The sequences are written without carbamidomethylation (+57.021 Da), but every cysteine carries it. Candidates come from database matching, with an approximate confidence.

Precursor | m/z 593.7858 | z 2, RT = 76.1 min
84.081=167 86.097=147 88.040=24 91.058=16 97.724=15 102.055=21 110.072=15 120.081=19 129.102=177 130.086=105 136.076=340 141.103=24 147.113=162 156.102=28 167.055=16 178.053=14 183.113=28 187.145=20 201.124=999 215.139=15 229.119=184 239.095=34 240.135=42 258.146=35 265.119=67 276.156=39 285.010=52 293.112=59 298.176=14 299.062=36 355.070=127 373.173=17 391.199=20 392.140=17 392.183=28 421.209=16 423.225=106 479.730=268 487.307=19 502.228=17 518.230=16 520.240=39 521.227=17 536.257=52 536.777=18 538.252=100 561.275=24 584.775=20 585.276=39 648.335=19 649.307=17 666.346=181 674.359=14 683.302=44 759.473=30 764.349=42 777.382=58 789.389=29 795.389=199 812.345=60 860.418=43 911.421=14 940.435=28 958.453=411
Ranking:
1) DIYEKDFEK (99%)
Precursor error: +1.4 ppm
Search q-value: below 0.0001
Protein match: Cell cycle protein GpsB (gpsB, Q99U42)
Protein's organism: Staphylococcus aureus
Precursor neutral mass: 1185.557 Da
Order taken from the database: D1-I2
Identified fragments: 84.081 (immonium K-NH3) | 86.097 (immonium L/I) | 88.040 (a1) | 102.055 (immonium E) | 120.081 (immonium F) | 129.102 (y1-H2O) | 130.086 (y1-NH3) | 136.076 (immonium Y) | 147.113 (y1) | 201.124 (a2) | 229.119 (b2) | 258.146 (y2-H2O) | 265.119 (int(YE-CO)) | 276.156 (y2) | 293.112 (int(YE)) | 373.173 (int(EKD)) | 391.199 (int(KDF)) | 392.183 (b3) | 421.209 (int(YEK)) | 423.225 (y3) | 479.730 (y7 2+) | 520.240 (y4-H2O) | 521.227 (b4) | 538.252 (y4) | 584.775 (parent-H2O 2+) | 585.276 (parent-NH3 2+) | 648.335 (y5-H2O) | 666.346 (y5) | 764.349 (b6) | 777.382 (y6-H2O) | 795.389 (y6) | 911.421 (b7) | 940.435 (y7-H2O) | 958.453 (y7)

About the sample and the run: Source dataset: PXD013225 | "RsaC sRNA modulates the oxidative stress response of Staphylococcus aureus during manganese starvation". Species of origin: Staphylococcus aureus. Cytoplasmic protein extracts from cells grown 6 h, trypsin digestion, label-free spectral count nanoLC-MS/MS (TripleTOF 5600 or Q Exactive), in triplicate. Sample details: material: cytoplasmic proteins; method: label-free nanoLC-MS/MS. enzyme=trypsin.